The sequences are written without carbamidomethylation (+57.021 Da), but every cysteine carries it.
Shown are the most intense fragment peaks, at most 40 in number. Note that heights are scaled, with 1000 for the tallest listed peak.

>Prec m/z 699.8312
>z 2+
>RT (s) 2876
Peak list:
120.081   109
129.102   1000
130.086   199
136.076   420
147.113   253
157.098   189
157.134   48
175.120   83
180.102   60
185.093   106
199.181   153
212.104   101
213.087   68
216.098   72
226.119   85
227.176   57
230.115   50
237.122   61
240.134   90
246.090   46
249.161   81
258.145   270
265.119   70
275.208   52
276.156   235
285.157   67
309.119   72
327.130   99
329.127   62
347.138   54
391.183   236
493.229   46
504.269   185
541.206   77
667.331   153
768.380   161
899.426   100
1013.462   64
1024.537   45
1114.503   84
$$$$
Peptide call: GVQTNMTYLDEK
Assignment confidence: secure, 99%
PTMs: none | Molecular formula: C59H95N15O22S | Matched intensity: 76% | Cleavages seen: 10 of 11 | Neutral mass: 1397.648 Da | Order not shown by the fragments: G1-V2
Assignments: a2 129.10; y1-17 130.09; immonium Y 136.08; y1 147.11; b2 157.10; QT-18 internal 212.10; TN internal 216.10; QT internal 230.12; TY-28 internal 237.12; NM internal 246.09; y2-18 258.15; TY internal 265.12; y2 276.16; b3 285.16; TNM-18 internal 329.13; TNM internal 347.14; y3 391.18; TYLD internal 493.23; y4 504.27; y5 667.33; y6 768.38; y7 899.43; y8 1013.46; y9 1114.50

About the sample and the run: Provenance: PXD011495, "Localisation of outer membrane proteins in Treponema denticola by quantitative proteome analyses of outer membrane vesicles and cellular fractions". Origin (species): Treponema denticola ATCC 35405. The digesting enzyme was trypsin. Peptides were fragmented with HCD and the spectra were recorded on Q Exactive.